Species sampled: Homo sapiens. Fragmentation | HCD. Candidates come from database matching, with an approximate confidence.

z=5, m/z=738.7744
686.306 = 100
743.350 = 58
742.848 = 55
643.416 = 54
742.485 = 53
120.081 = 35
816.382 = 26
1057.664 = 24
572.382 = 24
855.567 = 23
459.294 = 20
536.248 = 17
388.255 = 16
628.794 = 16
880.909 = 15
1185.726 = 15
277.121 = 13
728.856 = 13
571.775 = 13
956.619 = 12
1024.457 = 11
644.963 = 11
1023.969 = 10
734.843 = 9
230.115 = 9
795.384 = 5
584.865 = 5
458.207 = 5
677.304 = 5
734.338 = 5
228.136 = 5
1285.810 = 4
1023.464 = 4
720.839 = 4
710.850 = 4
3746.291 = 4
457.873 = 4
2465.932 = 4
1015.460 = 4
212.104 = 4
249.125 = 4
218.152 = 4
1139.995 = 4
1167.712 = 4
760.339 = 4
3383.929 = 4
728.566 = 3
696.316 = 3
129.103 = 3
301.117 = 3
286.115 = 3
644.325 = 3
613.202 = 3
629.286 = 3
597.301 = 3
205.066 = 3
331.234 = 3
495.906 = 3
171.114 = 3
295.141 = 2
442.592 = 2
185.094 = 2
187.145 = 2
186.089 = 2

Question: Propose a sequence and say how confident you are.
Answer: GM[Oxidation]KPHDIFEANDLFENGNMTQVQTTLVALAGLAK
How sure: high
Next best: none found

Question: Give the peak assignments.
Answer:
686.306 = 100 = b12++
743.350 = 58 = b13++ 13C
742.848 = 55 = b13++
643.416 = 54 = y7
742.485 = 53 = y8
120.081 = 35 = F immonium
816.382 = 26 = b14++
1057.664 = 24 = y11
572.382 = 24 = y6
855.567 = 23 = y9
459.294 = 20 = y5
536.248 = 17 = b9++
388.255 = 16 = y4
628.794 = 16 = b11++
880.909 = 15 = b15++
1185.726 = 15 = y12
277.121 = 13 = internal-FE
728.856 = 13 = none
571.775 = 13 = b10++
956.619 = 12 = y10
1024.457 = 11 = none
644.963 = 11 = none
1023.969 = 10 = b18++ 13C
734.843 = 9 = none
230.115 = 9 = internal-TQ
795.384 = 5 = b7
584.865 = 5 = none
458.207 = 5 = b12+++ 13C
677.304 = 5 = b12-H2O++
734.338 = 5 = b13-NH3++
228.136 = 5 = internal-QV
1285.810 = 4 = none
1023.464 = 4 = b18++
720.839 = 4 = none
710.850 = 4 = none
3746.291 = 4 = none
457.873 = 4 = b12+++
2465.932 = 4 = none
1015.460 = 4 = none
212.104 = 4 = internal-TQ-H2O
249.125 = 4 = internal-FE-CO
218.152 = 4 = y2
1139.995 = 4 = none
1167.712 = 4 = y12-H2O
760.339 = 4 = none
3383.929 = 4 = none
728.566 = 3 = none
696.316 = 3 = none
129.103 = 3 = y1-H2O
301.117 = 3 = internal-AND
286.115 = 3 = internal-NGN
644.325 = 3 = none
613.202 = 3 = none
629.286 = 3 = none
597.301 = 3 = none
205.066 = 3 = b2
331.234 = 3 = y3
495.906 = 3 = none
171.114 = 3 = internal-VA
295.141 = 2 = none
442.592 = 2 = none
185.094 = 2 = none
187.145 = 2 = none
186.089 = 2 = internal-AN

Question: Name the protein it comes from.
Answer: Calponin-3 (CNN3, Q15417), residues 97 to 130.

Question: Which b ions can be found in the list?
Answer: b2, b7, b9, b10, b11, b12, b13, b14, b15 and b18.

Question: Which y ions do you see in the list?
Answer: y2, y3, y4, y5, y6, y7, y8, y9, y10, y11 and y12.

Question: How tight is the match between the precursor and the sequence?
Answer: The mass error is +3.4 ppm, as the calculated m/z is 738.7719.